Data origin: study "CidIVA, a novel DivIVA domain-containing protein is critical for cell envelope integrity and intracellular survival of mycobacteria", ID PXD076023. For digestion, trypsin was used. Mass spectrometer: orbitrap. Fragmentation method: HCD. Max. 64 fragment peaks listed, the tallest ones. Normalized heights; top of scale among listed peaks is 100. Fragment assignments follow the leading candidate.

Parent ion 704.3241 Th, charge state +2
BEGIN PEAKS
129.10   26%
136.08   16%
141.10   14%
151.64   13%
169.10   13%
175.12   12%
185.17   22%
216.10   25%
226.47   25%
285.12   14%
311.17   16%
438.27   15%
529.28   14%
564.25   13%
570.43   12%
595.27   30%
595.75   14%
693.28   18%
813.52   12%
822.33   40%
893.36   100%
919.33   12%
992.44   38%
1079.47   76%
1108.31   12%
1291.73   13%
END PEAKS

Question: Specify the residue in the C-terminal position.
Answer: R = arginine.

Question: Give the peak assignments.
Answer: [(893.36, "y7"), (1079.47, "y9"), (822.33, "y6"), (992.44, "y8"), (595.27, "y10-H2O(2+)"), (216.10, "int(SQ)"), (693.28, "y5"), (311.17, "b3-H2O"), (595.75, "y10-NH3(2+)"), (564.25, "y4"), (175.12, "y1")]

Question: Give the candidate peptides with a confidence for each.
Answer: ISQSVAEEEMER
Match confidence: secure
Competing matches: none